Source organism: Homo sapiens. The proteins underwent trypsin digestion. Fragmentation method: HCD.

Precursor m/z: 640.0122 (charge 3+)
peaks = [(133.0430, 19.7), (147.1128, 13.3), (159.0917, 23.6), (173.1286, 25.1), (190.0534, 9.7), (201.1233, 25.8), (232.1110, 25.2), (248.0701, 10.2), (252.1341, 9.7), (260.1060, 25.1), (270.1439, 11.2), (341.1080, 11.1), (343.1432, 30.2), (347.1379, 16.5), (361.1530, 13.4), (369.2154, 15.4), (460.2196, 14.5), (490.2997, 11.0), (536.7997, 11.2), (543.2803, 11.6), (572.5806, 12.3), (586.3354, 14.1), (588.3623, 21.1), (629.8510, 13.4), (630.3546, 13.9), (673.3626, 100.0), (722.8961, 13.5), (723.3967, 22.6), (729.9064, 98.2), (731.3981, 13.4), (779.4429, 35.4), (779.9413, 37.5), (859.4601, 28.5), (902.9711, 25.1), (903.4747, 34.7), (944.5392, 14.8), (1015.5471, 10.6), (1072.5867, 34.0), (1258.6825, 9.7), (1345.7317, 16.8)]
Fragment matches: y1+ +K at 147.1128; y4+ +WVR at 588.3623; y7+ +NEI at 944.5392; y9+ +GA at 1072.5867; y9++ at 536.7997; y10++ +V at 586.3354; y11+ +S at 1258.6825; y11++ at 629.8510; y12+ +S at 1345.7317; y12++ at 673.3626; y13++ +I at 729.9064; y14++ +V at 779.4429; y15++ +C[Carbamidomethyl] at 859.4601; y16++ +S at 902.9711; b2+ +LS at 201.1233; b3+ +C[Carbamidomethyl] at 361.1530; b4+ +V at 460.2196; b9+ at 903.4747; b3-H2O+ at 343.1432; a2+ at 173.1286; internal C[Carbamidomethyl]V-CO at 232.1110; internal SC[Carbamidomethyl] at 248.0701; internal C[Carbamidomethyl]V at 260.1060; internal SC[Carbamidomethyl]V at 347.1379; immonium C(cam) at 133.0430; immonium W at 159.0917; y11++ M+1 at 630.3546; y14++ M+1 at 779.9413
Candidate: LSC[Carbamidomethyl]VISSVGANEIWVRK (prob. 99%)
Modifications: carbamidomethylation on C3
Precursor mass error: +0.3 ppm
Cleavages seen: 12 of 16
Neutral mass: 1917.015 Da